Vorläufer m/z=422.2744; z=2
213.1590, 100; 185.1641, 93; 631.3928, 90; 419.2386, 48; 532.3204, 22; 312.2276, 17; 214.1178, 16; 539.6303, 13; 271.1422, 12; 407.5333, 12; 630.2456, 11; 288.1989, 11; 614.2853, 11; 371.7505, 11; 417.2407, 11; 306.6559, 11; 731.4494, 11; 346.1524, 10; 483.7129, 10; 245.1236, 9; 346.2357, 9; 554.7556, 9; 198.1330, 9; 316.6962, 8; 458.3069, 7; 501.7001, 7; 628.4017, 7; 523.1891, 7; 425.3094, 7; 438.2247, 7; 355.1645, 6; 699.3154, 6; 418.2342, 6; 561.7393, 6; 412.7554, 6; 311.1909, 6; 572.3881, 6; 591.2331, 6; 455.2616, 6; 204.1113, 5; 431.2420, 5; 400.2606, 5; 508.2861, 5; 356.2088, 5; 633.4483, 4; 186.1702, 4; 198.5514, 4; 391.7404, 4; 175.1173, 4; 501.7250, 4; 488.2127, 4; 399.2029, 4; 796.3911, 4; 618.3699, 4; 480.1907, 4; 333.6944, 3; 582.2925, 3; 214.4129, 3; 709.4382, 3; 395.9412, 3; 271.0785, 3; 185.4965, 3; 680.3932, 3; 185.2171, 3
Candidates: {"LVVLPFR": 0.90}
Molecular formula: C42H70N10O8
Theoretical neutral mass: 842.5378 Da
Intensity explained: 50%
Backbone bonds with an ion: 4 of 6
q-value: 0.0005
Protein: Cleavage and polyadenylation specificity factor subunit 1 (CPSF1, Q10570)
Order taken from the database: L1-V2, P5-F6
Peak assignments: 175.12 -> y1, 419.24 -> y3, 532.32 -> y4, 631.39 -> y5, 213.16 -> b2, 312.23 -> b3, 425.31 -> b4, 185.16 -> a2

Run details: The sample material stems from Homo sapiens. The sample: strain: HepaRG; material: differentiated HepaRG cells. Protease used: trypsin. Instrument for these spectra: 6550 iFunnel Q-TOF LC/MS.